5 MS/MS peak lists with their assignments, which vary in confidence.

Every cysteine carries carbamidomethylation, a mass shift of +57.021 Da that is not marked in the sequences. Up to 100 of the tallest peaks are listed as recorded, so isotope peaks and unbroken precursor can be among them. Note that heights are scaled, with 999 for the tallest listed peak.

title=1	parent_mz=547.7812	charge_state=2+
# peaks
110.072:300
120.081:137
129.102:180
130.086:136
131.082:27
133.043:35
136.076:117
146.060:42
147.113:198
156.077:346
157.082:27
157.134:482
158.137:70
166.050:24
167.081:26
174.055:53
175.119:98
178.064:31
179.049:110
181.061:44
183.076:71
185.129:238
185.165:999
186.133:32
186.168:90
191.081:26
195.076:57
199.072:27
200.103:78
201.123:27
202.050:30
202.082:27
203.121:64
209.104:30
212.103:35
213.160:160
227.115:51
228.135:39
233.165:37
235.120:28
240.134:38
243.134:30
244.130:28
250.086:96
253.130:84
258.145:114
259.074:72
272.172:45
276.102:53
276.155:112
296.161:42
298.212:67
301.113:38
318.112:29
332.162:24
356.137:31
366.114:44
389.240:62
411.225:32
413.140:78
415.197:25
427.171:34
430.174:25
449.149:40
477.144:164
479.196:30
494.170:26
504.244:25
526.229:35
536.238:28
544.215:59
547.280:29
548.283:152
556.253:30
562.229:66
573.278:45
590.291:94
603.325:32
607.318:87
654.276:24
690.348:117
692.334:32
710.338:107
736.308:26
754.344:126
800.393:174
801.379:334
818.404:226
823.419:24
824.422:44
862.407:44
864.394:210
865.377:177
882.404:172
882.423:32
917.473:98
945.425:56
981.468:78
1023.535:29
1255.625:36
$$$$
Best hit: LVQM[+15.9949]W[+31.9898]LEK
ID confidence: 90%
Mods: oxidation on M4 and dioxidation on W5
Molecular formula: C49H79N11O15S
Calculated mass: 1093.5478 Da
Fragment matches: 129.102 y(1)-H2O+, 130.086 y(1)-NH3+, 147.113 y(1)+, 185.165 a(2)+, 186.168 a(2)+ isotope, 213.160 b(2)+, 258.145 y(2)-H2O+, 276.155 y(2)+, 389.240 y(3)+, 479.196 M[+15.9949]W[+31.9898]L internal, 494.170 QM[+15.9949]W[+31.9898] internal, 690.348 y(5)-CH4SO+, 754.344 y(5)+, 818.404 y(6)-CH4SO+, 864.394 y(6)-H2O+, 865.377 y(6)-NH3+, 882.404 y(6)+, 917.473 y(7)-CH4SO+, 981.468 y(7)+

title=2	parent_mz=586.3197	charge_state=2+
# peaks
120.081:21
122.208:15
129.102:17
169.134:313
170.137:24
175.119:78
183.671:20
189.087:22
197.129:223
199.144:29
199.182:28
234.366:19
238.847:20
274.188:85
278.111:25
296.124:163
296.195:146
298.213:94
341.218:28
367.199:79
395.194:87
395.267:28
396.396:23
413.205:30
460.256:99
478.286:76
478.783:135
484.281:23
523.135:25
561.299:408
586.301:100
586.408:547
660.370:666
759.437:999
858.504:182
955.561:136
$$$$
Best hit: ESPVVVTGEVR
ID confidence: 99%
Mods: none
Molecular formula: C50H86N14O18
Calculated mass: 1170.6245 Da
Fragment matches: 169.134 PV-CO internal, 170.137 PV-CO internal isotope, 175.119 y(1)+, 189.087 a(2)+, 197.129 PV internal, 199.144 VV internal, 274.188 y(2)+, 296.124 b(3)-H2O+, 296.195 PVV internal, 298.213 VVV internal, 395.194 b(4)-H2O+, 395.267 PVVV internal, 413.205 b(4)+, 460.256 y(4)+, 478.286 y(9)++, 561.299 y(5)+, 660.370 y(6)+, 759.437 y(7)+, 858.504 y(8)+, 955.561 y(9)+

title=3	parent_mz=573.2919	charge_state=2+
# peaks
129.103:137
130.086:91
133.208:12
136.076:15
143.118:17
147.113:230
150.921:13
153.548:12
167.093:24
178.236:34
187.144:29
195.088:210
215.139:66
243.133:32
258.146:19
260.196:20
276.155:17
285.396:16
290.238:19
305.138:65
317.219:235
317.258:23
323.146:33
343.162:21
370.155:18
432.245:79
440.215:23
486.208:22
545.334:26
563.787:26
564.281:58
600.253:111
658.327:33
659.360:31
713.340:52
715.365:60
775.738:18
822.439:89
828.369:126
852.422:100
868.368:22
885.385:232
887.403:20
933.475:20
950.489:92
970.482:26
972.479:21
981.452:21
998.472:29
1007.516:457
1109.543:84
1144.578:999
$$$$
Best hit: HGQYNIDGLK isolated at M+1
ID confidence: 99%
Mods: none
Molecular formula: C50H77N15O16
Calculated mass: 1143.5673 Da
Fragment matches: 129.103 y(1)-H2O+, 130.086 y(1)-NH3+, 136.076 imm(Y), 147.113 y(1)+, 167.093 a(2)+, 195.088 b(2)+, 260.196 y(2)+, 305.138 b(3)-H2O+, 317.219 y(3)+, 323.146 b(3)+, 343.162 NID internal, 432.245 y(4)+, 486.208 b(4)+, 545.334 y(5)+, 563.787 parent-H2O++, 564.281 parent-NH3++, 600.253 b(5)+, 713.340 b(6)+, 822.439 y(7)+, 828.369 b(7)+, 868.368 b(8)-NH3+, 885.385 b(8)+, 933.475 y(8)-NH3+, 950.489 y(8)+, 981.452 b(9)-NH3+, 998.472 b(9)+, 1007.516 y(9)+, 1144.578 parent+

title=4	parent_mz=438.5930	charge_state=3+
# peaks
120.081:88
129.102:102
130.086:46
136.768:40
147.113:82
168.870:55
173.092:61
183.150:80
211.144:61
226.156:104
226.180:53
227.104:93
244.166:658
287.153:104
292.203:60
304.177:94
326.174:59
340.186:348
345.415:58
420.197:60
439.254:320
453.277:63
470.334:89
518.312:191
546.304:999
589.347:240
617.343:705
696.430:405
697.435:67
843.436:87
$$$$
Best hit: FRLEAPELLPK isolated at M+1
ID confidence: 99%
Mods: none
Molecular formula: C62H101N15O16
Calculated mass: 1311.7551 Da
Fragment matches: 120.081 imm(F), 129.102 y(1)-H2O+, 130.086 y(1)-NH3+, 147.113 y(1)+, 183.150 LP-CO internal, 211.144 LP internal, 226.156 y(2)-H2O+, 227.104 PE internal, 244.166 y(2)+, 287.153 b(2)-NH3+, 304.177 b(2)+, 340.186 PEL internal, 470.334 y(4)+, 518.312 a(4)+, 546.304 b(4)+, 589.347 a(5)+, 617.343 b(5)+, 696.430 y(6)+, 697.435 y(6)+ isotope, 843.436 b(7)+

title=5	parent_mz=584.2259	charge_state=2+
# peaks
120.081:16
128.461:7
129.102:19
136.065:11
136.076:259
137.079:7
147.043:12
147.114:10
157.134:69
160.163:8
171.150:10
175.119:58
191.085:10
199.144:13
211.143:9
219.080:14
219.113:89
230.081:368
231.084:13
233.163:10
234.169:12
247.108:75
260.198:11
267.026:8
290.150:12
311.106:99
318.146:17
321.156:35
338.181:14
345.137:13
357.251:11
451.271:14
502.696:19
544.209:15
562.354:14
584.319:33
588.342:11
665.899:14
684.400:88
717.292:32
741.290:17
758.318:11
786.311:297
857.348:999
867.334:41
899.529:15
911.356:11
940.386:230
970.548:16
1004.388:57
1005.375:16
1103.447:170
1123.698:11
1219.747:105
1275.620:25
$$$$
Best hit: no peptide assigned

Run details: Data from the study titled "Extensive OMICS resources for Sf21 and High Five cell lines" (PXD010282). The study covers Spodoptera frugiperda and Trichoplusia ni. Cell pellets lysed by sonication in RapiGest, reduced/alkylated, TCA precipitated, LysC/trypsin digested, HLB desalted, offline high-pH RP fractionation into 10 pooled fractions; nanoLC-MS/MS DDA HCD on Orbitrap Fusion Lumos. The digestion used trypsin. Fragments with a clear isotope pattern were recalculated as singly charged ions.